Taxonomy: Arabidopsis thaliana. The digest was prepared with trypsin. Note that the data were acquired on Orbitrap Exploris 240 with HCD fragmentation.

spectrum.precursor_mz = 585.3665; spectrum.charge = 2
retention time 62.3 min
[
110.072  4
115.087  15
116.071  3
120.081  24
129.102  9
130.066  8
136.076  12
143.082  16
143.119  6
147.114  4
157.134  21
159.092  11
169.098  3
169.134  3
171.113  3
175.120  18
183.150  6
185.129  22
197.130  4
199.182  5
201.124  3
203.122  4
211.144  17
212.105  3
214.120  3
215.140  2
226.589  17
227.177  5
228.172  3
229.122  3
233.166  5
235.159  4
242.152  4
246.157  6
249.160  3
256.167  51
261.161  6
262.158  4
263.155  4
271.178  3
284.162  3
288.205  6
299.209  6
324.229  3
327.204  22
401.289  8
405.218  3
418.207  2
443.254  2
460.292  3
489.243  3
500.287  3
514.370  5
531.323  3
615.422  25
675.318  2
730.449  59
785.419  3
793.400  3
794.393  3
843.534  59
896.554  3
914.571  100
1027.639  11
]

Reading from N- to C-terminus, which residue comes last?
R, that is, arginine.

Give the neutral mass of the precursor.
1168.718 Da, where the mass equals 2 times (m/z − 1.00728).

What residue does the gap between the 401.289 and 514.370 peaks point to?
The spacing comes out at 113.081. That corresponds to leucine or isoleucine (L/I), residue mass 113.084.

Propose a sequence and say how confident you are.
AAIALDTLILR
Reliability: 99%

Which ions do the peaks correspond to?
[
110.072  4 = ?
115.087  15 = a2
116.071  3 = ?
120.081  24 = ?
129.102  9 = ?
130.066  8 = ?
136.076  12 = ?
143.082  16 = b2
143.119  6 = ?
147.114  4 = ?
157.134  21 = int AI-CO
159.092  11 = ?
169.098  3 = ?
169.134  3 = ?
171.113  3 = ?
175.120  18 = y1
183.150  6 = ?
185.129  22 = int AI
197.130  4 = int TL-H2O
199.182  5 = int LI-CO
201.124  3 = ?
203.122  4 = ?
211.144  17 = ?
212.105  3 = ?
214.120  3 = ?
215.140  2 = int TL
226.589  17 = ?
227.177  5 = int LI
228.172  3 = a3
229.122  3 = ?
233.166  5 = ?
235.159  4 = ?
242.152  4 = ?
246.157  6 = ?
249.160  3 = ?
256.167  51 = b3
261.161  6 = ?
262.158  4 = ?
263.155  4 = ?
271.178  3 = y2-NH3
284.162  3 = ?
288.205  6 = y2
299.209  6 = y5-H2O++
324.229  3 = ?
327.204  22 = b4
401.289  8 = y3
405.218  3 = ?
418.207  2 = ?
443.254  2 = int LDTL
460.292  3 = ?
489.243  3 = ?
500.287  3 = ?
514.370  5 = y4
531.323  3 = ?
615.422  25 = y5
675.318  2 = ?
730.449  59 = y6
785.419  3 = ?
793.400  3 = ?
794.393  3 = ?
843.534  59 = y7
896.554  3 = y8-H2O
914.571  100 = y8
1027.639  11 = ?
]

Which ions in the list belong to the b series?
b2, b3 and b4.

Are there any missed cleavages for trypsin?
No missed cleavages.

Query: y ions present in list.
y1, y2, y3, y4, y5, y6, y7 and y8.